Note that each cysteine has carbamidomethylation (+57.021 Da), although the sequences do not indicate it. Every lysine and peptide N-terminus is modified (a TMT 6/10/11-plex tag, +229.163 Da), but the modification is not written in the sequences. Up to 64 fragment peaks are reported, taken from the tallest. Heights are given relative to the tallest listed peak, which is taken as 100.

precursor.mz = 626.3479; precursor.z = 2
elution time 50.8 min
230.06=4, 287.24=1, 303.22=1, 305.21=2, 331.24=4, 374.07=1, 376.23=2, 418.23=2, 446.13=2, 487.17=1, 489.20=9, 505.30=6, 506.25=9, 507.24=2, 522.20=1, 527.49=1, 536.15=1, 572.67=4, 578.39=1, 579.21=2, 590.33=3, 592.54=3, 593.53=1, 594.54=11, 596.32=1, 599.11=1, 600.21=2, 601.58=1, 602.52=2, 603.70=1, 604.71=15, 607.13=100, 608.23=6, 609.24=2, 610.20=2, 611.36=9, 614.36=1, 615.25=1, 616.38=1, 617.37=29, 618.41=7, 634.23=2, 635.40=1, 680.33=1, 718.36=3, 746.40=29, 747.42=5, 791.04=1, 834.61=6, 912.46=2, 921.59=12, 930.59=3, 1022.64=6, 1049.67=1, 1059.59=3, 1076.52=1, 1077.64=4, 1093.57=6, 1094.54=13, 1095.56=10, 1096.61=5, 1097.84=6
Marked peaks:
b_5: 746.40
y_8: 921.59
y_4-NH3: 489.20
y_4: 506.25
b_4: 618.41
b_3: 505.30
y_7: 834.61
b_1: 331.24
b_8: 1077.64
a_4: 590.33
b_7: 930.59
a_5: 718.36
b_8-H2O: 1059.59
y_4+i: 507.24
Best match: TSSIQPSFR, near certain
Elemental formula: C52[13C]4H91N14[15N]O17 | Monoisotopic mass: 1250.6822 Da | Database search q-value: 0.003 | Protein: Transmembrane channel-like protein 5 (TMC5, Q6UXY8) | Organism: Homo sapiens | Neutral mass: 1250.681 Da | Order not shown by the fragments: P6-S7

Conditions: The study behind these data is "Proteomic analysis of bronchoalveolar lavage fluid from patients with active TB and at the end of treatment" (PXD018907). The sample was taken from Homo sapiens. Digestion protease: trypsin. Instrument used: Orbitrap Fusion Lumos. Fragmentation used: CID. Fragment tolerance: 0.5 m/z.